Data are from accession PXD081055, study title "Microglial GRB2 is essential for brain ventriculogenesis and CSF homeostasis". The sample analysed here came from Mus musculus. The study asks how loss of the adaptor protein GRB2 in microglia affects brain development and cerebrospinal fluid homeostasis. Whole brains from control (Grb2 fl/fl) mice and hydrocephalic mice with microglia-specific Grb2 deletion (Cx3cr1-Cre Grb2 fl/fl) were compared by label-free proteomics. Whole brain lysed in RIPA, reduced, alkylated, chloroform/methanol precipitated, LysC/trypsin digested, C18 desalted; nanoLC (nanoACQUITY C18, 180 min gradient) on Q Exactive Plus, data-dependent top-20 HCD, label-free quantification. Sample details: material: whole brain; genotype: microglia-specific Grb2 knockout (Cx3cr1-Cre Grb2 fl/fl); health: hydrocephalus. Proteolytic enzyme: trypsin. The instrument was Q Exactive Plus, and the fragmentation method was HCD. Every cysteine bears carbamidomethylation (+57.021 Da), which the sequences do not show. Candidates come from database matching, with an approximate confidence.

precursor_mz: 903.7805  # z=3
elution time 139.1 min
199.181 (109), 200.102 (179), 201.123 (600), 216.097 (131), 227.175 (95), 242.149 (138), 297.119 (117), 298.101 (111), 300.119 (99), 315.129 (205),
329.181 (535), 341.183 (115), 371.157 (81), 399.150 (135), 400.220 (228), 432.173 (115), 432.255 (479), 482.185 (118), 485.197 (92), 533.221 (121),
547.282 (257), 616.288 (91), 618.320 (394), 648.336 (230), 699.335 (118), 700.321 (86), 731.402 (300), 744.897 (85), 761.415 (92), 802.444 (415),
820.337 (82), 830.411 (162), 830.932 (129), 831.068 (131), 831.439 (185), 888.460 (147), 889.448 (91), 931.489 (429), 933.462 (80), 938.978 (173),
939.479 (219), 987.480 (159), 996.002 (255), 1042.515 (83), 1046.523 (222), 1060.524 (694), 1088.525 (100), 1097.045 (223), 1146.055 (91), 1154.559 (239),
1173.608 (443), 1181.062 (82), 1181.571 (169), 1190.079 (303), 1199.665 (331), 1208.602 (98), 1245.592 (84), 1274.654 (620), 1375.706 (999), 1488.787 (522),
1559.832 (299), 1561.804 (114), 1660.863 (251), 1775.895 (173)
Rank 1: SLQTDSSNTDTALATLEEALSEKER
Estimated confidence: 0.90
Other contenders: none
Mods: none
Formula: C110H185N31O48
Calculated monoisotopic mass: 2708.2988 Da
Precursor mass error: +7.7 ppm
Cleavages seen: 12 of 24
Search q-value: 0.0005
Source protein: ERC protein 2 (Erc2, Q6PH08)
Measured neutral mass: 2708.320 Da
Stretches of unproven order: S1-L2, T4-S7, A14-A19, S21-E22, K23-R25
Annotated peaks: 432.26 = y3, 648.34 = y5, 761.42 = y6, 1375.71 = y12, 1488.79 = y13, 744.90 = y13++, 1559.83 = y14, 1660.86 = y15, 830.93 = y15++, 1775.90 = y16, 888.46 = y16++, 938.98 = y17++, 996.00 = y18++, 201.12 = b2, 329.18 = b3, 987.48 = y18-NH3++, 432.17 = internal QTDS, 831.44 = y15++ iso1, 939.48 = y17++ iso1